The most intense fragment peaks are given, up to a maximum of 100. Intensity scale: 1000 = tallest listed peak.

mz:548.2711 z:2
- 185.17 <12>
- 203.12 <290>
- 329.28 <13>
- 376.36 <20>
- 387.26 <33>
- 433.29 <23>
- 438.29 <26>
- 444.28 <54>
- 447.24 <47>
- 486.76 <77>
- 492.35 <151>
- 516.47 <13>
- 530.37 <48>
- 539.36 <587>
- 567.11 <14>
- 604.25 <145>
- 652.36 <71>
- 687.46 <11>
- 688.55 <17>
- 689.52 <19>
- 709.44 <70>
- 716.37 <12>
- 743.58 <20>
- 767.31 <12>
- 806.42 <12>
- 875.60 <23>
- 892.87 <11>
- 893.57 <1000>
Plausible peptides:
#1 [+229.1629]-VYC[+57.0215]GPSPS (0.99)
Modified residues: a TMT 6/10/11-plex tag on the N-terminus and carbamidomethylation on C3
Precursor mass error: +0.6 ppm
Matched intensity: 86%
Bonds covered: 6 of 7
Protein: Host cell factor 1 (HCFC1, P51610)
Protein positions: 1951-1958
Taxon: Homo sapiens
Measured neutral mass: 1094.528 Da
Assigned peaks:
203.12	y2
329.28	b1
387.26	y4
444.28	y5
492.35	b2
539.36	p-18^2+
604.25	y6
652.36	b3
709.44	b4
806.42	b5
875.60	b6-18
893.57	b6

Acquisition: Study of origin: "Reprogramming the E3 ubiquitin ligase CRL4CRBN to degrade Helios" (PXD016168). Taxonomy: Homo sapiens. Protein cleavage by trypsin. Fragment spectra were generated by CID and measured on Orbitrap Fusion Lumos. Fragment masses are of low resolution, good to about 0.5 m/z.